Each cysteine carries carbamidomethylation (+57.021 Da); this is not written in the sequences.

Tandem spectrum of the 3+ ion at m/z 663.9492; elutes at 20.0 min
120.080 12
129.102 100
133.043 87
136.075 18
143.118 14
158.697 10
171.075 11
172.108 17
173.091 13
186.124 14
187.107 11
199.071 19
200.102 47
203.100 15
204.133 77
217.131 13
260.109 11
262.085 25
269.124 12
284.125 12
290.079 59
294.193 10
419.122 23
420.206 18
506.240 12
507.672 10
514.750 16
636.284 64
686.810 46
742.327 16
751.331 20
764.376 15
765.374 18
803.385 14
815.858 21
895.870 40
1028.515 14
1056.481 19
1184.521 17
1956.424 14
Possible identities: {"[Carbamyl]-GVCEETSGAYEKTDTDGK": "almost certain"}
Modified residues: carbamylation on the N-terminus | Monoisotopic mass: 1988.8269 Da | Intensity explained: 75% | Bond coverage: 10 of 17 | Protein: Protein AMBP (AMBP, P02760) | Taxon: Homo sapiens | Order taken from the database: G1-V2, T6-S7, G8-A9, Y10-E11, T13-D14, T15-D16, G17-K18
Peak annotations:
120.080 12 none
129.102 100 y1-H2O
133.043 87 imm C(cam)
136.075 18 imm Y
143.118 14 none
158.697 10 none
171.075 11 none
172.108 17 a2
173.091 13 none
186.124 14 y2-H2O
187.107 11 y2-NH3
199.071 19 none
200.102 47 b2
203.100 15 none
204.133 77 y2
217.131 13 none
260.109 11 none
262.085 25 int CE-CO
269.124 12 none
284.125 12 none
290.079 59 int CE
294.193 10 none
419.122 23 int CEE
420.206 18 y4
506.240 12 none
507.672 10 none
514.750 16 none
636.284 64 y6
686.810 46 y13++
742.327 16 y14-H2O++
751.331 20 y14++
764.376 15 y7
765.374 18 none
803.385 14 none
815.858 21 y15++
895.870 40 y16++
1028.515 14 none
1056.481 19 y9
1184.521 17 y11
1956.424 14 none

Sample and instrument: Organism(s): Homo sapiens. Sample details: material: urine; clinical group: healthy; extract: protein fraction (ultrafiltration retentate, digested); fraction: fraction 3-5; method: LC-MS/MS, Q Exactive. Fragmented by HCD.